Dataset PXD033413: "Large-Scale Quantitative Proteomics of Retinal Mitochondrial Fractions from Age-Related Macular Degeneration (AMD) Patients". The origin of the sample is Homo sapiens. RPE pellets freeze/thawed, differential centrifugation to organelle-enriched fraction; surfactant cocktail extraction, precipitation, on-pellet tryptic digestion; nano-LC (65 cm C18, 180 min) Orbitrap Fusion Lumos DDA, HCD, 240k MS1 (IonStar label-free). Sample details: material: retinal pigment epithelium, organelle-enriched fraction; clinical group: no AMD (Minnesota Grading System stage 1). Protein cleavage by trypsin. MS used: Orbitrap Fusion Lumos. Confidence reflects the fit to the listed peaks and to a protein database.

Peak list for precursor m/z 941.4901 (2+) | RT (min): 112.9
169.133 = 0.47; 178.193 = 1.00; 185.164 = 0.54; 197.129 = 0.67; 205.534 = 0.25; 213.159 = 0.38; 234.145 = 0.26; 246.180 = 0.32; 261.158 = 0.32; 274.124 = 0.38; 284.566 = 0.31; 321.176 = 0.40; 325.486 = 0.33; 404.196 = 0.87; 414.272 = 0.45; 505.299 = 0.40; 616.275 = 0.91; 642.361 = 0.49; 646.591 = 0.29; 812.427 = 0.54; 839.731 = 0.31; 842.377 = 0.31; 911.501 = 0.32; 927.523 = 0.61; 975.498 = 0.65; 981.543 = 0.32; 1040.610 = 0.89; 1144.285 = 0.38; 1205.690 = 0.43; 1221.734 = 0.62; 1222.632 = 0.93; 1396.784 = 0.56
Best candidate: PVC(+57.02)ENEILATLHAISSK
Probability correct: 0.99
Modifications: carbamidomethylation on C3
Chemical formula: C81H136N22O27S
Theoretical neutral mass: 1880.9666 Da
Explained intensity: 32%
Bonds covered: 8 of 16
Protein's organism: Homo sapiens
Termini: one end was not made by the enzyme
Ion assignments:
169.133: a2
197.129: b2
234.145: y2
321.176: y3
505.299: y5
642.361: y6
842.377: b7
927.523: y9
1040.610: y10
1396.784: y13